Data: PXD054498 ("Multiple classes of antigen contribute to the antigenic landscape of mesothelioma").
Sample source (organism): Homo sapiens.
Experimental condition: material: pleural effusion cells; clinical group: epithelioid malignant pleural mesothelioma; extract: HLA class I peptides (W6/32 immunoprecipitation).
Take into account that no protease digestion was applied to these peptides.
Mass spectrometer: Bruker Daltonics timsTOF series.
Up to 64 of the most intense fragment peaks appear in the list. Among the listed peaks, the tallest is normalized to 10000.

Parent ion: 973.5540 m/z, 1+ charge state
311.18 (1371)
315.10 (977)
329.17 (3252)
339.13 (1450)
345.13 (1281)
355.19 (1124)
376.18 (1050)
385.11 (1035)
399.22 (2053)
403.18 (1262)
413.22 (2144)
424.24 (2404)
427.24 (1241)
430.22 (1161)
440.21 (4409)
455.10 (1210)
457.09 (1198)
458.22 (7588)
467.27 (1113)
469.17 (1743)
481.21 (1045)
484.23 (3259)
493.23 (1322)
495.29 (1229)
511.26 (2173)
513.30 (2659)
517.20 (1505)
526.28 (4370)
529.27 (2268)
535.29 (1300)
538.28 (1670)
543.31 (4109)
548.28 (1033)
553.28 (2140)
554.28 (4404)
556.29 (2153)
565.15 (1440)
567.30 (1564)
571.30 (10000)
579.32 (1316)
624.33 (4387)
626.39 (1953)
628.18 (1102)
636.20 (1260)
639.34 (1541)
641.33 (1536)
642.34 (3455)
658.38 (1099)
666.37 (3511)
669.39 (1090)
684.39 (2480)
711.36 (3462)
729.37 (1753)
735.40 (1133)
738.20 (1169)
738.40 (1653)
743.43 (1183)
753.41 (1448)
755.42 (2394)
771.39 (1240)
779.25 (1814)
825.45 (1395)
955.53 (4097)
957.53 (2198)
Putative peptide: EAVGTLASLI (low, 50%) / IESQILASL (very low, 35%)
More than one sequence is compatible with the scan.
Measured neutral mass: 972.547 Da
Peak assignments, assuming the first: [(440.21, "b5-H2O+"), (458.22, "b5+"), (543.31, "a6+"), (553.28, "b6-H2O+"), (571.30, "b6+"), (624.33, "b7-H2O+"), (642.34, "b7+"), (711.36, "b8-H2O+"), (729.37, "b8+"), (955.53, "precursor-H2O+")]